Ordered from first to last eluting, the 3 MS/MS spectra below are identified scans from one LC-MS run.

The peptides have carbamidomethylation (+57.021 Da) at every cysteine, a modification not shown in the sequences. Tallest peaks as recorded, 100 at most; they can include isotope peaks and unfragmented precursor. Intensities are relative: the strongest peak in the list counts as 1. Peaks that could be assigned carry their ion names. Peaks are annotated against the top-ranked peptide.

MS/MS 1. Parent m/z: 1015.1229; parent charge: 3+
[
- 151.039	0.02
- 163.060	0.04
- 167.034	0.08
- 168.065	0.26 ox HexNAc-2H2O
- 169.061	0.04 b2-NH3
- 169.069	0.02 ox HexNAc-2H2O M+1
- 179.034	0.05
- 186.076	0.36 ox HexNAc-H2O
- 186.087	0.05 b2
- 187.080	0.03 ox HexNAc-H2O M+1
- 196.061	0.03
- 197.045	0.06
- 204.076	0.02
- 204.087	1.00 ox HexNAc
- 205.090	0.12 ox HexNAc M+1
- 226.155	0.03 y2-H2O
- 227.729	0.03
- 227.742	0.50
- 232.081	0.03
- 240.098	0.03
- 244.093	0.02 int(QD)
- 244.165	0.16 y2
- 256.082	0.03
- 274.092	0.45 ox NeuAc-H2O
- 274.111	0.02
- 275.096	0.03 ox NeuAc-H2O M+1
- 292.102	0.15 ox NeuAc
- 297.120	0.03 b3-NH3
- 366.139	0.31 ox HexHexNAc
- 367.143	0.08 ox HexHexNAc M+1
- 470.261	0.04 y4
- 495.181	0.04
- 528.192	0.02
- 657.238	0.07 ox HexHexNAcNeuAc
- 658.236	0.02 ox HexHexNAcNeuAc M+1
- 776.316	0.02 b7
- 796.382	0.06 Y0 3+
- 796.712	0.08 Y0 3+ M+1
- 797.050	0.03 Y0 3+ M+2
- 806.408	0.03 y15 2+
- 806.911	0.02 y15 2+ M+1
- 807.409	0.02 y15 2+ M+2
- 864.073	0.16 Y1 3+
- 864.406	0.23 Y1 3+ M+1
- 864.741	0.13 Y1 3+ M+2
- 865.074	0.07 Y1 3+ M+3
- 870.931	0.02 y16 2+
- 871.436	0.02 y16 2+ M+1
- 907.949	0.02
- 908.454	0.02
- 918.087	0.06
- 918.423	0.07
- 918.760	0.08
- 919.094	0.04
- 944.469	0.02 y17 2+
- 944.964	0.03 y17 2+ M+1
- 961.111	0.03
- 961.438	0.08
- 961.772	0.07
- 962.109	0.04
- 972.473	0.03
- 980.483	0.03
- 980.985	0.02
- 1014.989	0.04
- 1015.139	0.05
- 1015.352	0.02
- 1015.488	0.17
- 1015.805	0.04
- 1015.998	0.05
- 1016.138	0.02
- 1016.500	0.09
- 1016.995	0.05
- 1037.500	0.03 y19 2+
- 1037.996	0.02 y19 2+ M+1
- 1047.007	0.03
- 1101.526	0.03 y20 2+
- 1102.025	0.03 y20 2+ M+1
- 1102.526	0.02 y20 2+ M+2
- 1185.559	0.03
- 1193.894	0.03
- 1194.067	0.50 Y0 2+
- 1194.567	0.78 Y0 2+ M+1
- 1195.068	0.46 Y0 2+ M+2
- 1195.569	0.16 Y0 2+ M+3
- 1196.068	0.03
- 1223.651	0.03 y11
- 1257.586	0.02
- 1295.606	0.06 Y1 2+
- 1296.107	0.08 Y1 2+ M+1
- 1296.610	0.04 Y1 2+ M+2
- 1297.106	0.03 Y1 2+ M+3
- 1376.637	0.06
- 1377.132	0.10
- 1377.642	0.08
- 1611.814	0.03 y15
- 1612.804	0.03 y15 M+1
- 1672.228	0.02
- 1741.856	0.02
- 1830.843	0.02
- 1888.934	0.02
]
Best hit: GQQDAFEGTTEGPRPQAFPEPK plus O-linked sugar of composition HexNAc1Hex1NeuAc1 (+656.228 Da), site not determined
How sure: 0.90
Neutral mass: 3042.347 Da

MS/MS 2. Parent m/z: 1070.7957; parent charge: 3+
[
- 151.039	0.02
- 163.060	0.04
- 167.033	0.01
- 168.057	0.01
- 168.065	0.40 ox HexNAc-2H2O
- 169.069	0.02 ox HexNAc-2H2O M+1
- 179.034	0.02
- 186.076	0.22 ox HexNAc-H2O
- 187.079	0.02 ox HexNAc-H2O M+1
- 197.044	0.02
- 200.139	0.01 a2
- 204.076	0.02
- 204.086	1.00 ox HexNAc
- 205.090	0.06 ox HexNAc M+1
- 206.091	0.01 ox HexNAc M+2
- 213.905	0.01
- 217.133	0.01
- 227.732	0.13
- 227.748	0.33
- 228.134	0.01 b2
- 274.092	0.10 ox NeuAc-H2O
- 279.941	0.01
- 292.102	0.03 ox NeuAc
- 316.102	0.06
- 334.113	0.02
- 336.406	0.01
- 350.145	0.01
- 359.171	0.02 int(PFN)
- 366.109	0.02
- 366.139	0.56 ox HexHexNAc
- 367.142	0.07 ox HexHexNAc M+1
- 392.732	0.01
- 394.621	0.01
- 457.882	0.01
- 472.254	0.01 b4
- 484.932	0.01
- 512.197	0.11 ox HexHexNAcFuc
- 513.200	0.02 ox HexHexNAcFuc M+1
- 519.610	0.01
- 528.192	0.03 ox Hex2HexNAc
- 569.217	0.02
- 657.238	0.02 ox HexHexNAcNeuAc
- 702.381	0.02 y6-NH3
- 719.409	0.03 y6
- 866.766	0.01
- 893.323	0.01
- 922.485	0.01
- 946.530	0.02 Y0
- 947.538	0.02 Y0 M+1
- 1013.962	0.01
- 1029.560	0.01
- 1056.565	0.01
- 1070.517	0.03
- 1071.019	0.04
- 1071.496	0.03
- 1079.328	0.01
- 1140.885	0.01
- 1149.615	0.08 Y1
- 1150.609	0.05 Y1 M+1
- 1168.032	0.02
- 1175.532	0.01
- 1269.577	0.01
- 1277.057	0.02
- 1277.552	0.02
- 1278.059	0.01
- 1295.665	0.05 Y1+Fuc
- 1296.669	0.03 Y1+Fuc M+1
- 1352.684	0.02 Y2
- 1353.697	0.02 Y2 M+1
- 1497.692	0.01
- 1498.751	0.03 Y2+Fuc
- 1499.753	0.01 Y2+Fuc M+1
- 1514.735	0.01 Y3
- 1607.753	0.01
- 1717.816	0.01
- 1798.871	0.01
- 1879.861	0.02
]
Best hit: NIPFN(+2262.81)LTK isolated at M+1
How sure: 0.90
Mods: an N-glycan of composition HexNAc5Hex5Fuc1NeuAc1 on N5 | Cleavages seen: 2 of 7 | Neutral mass: 3209.365 Da (M+1 peak)

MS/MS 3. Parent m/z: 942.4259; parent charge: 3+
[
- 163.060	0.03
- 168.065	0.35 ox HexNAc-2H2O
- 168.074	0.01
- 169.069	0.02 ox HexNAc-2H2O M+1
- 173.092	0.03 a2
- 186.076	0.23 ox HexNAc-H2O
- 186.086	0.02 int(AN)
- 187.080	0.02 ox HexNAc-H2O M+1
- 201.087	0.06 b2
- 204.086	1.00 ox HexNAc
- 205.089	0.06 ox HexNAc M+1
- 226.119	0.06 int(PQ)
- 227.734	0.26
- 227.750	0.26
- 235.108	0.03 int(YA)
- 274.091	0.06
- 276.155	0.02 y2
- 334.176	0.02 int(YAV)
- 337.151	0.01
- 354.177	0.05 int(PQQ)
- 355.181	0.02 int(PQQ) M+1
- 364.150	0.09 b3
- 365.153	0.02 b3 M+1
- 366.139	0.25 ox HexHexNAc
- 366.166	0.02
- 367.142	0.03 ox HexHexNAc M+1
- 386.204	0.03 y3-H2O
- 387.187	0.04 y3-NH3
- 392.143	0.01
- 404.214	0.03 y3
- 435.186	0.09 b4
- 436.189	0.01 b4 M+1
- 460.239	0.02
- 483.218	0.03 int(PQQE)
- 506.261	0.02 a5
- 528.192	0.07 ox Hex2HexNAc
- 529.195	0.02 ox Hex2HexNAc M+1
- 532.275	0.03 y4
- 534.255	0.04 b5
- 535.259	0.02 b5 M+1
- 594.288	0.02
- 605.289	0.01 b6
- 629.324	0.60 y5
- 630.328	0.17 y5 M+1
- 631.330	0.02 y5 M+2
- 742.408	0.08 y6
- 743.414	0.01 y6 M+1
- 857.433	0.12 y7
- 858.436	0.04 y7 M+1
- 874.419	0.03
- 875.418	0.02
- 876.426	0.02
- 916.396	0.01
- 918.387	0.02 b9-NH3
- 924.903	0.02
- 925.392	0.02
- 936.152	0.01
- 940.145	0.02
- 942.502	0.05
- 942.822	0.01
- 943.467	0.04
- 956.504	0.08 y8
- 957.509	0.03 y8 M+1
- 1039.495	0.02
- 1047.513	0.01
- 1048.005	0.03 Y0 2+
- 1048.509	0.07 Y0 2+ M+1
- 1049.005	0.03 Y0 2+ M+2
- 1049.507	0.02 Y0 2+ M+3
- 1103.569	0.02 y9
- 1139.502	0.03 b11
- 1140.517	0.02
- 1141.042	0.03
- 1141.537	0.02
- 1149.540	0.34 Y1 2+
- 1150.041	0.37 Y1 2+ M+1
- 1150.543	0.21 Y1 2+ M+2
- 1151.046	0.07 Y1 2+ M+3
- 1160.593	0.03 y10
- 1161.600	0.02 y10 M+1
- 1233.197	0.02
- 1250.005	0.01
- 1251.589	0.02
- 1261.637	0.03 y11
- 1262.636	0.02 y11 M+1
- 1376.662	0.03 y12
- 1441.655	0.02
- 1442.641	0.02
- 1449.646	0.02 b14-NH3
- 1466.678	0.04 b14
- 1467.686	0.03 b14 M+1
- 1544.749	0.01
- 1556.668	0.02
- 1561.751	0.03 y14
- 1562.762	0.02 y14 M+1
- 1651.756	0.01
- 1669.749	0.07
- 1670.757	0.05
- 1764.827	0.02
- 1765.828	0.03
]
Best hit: AEYAVANDTGFVDIPQQEK plus an N-glycan near 730 Da; its composition is open
How sure: 0.90
Neutral mass: 2824.256 Da

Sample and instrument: The proteins had been digested by trypsin. Fragmentation method: HCD.